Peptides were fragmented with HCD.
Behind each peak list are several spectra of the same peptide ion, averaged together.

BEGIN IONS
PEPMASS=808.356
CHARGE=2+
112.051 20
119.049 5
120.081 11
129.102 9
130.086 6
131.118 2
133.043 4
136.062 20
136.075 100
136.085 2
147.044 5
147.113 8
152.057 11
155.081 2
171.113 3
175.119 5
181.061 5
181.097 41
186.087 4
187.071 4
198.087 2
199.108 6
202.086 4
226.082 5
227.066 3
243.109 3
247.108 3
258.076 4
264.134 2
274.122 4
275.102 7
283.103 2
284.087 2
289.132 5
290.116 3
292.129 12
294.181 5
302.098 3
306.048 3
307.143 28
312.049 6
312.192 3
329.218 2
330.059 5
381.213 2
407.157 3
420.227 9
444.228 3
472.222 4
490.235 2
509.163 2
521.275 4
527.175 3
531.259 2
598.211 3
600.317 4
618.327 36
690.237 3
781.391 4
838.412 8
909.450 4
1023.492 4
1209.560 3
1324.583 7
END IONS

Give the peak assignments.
{"y1 +K": 147.11, "y2 +C(cam)": 307.14, "y3 +L": 420.23, "y4 +T": 521.28, "y5 +P": 618.33, "y6 +Y": 781.39, "y7 +G": 838.41, "y8 +A": 909.45, "y9 +N": 1023.49, "y11 +GE": 1209.56, "y12 +D": 1324.58, "b2 +YQ": 292.13, "b3 +D": 407.16, "y1-H2O": 129.10, "y1-NH3": 130.09, "y2-H2O": 289.13, "y2-NH3": 290.12, "y5-H2O": 600.32, "b2-H2O": 274.12, "b2-NH3": 275.10, "b6-NH3": 690.24, "a2": 264.13, "internal PT-CO": 171.11, "internal PT-H2O": 181.10, "internal NA": 186.09, "internal GE": 187.07, "internal PT": 199.11, "internal NAG": 243.11, "internal DGE-H2O": 284.09, "internal PTL-H2O": 294.18, "internal DGE": 302.10, "internal PTL": 312.19, "internal PTLC(cam)": 472.22, "immonium C(cam)": 133.04, "immonium Y": 136.08}

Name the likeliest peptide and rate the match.
YQDGENAGYPTLC(cam)K
Estimated confidence: 99%

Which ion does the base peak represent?
Peak m/z 136.075 -> immonium Y: the immonium ion of tyrosine.